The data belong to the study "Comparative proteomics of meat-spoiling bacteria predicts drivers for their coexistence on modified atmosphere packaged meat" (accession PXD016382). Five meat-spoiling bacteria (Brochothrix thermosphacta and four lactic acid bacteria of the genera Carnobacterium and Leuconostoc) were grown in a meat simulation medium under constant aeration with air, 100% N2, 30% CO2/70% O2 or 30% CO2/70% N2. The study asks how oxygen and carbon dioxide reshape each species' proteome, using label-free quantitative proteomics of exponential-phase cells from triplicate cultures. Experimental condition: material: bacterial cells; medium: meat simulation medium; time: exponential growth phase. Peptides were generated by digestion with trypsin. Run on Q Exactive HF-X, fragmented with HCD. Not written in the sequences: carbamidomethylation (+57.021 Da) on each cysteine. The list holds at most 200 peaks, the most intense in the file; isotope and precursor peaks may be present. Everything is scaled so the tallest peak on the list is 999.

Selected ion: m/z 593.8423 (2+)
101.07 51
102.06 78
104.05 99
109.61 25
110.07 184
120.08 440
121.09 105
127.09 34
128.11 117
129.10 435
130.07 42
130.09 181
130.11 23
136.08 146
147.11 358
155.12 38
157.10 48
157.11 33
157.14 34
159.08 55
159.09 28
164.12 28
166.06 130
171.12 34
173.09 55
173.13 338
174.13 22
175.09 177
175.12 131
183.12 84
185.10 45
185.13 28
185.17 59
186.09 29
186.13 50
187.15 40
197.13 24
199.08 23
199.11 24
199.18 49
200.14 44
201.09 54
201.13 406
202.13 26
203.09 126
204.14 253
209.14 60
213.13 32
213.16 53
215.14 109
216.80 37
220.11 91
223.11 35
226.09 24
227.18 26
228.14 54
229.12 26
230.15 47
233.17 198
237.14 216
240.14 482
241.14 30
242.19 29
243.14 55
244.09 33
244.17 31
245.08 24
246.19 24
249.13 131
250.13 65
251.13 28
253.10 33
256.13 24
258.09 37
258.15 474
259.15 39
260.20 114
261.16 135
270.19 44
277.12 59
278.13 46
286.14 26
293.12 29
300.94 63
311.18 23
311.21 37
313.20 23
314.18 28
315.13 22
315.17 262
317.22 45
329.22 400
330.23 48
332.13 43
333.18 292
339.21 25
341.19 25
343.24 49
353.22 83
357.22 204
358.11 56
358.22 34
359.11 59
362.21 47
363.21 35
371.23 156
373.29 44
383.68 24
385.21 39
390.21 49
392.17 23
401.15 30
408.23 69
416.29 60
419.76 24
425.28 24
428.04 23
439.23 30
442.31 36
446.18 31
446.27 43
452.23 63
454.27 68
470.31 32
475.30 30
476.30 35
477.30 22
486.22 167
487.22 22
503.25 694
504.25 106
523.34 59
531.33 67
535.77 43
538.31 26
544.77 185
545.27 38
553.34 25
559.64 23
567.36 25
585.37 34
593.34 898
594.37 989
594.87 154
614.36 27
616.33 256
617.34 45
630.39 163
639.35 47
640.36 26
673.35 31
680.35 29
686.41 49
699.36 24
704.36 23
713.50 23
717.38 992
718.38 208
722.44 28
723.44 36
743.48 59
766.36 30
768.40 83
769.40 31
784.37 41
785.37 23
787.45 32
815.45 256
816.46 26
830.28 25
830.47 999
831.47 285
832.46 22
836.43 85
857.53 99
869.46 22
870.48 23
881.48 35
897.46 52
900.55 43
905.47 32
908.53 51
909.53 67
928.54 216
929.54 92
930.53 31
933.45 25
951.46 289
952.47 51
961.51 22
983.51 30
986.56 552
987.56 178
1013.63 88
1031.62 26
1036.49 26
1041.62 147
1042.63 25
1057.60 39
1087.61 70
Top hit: VTGVITLPCAR (prob. 99%)
Chemical formula: C51H91N15O15S
Cleavages seen: 8 of 10
Taxon: Brochothrix thermosphacta
Measured neutral mass: 1185.670 Da
Residues whose order the peaks leave open: P8-A10
Peak identities: y1 +R = 175.12; y4 +PCA = 503.25; y5 +L = 616.33; y6 +T = 717.38; y7 +I = 830.47; y9 +GV = 986.56; y10 +T = 1087.61; b2 +VT = 201.13; b3 +G = 258.15; b4 +V = 357.22; b5 +I = 470.31; y1-H2O = 157.11; y4-NH3 = 486.22; b2-H2O = 183.12; b3-H2O = 240.14; b4-H2O = 339.21; b6-H2O = 553.34; a2 = 173.13; a3 = 230.15; a4 = 329.22; a5 = 442.31; int GVI = 270.19; int TGVI = 371.23; int ITLP = 425.28; a2 isotope = 174.13; b2 isotope = 202.13; b3-H2O isotope = 241.14; b3 isotope = 259.15; a4 isotope = 330.23; b4 isotope = 358.22; y4 isotope = 504.25; y5 isotope = 617.34; y6 isotope = 718.38; y7 isotope = 831.47; y9 isotope = 987.56
Likely also present: MAENIVDVAVK, charge 2, m/z 594.83; its peaks: y1 = 147.11; b2 = 203.09; y2 = 246.19; y3 = 317.22; b3 = 332.13; y4 = 416.29; b4 = 446.18; y6 = 630.39; y7 = 743.48; y8 = 857.53; y10 = 1057.60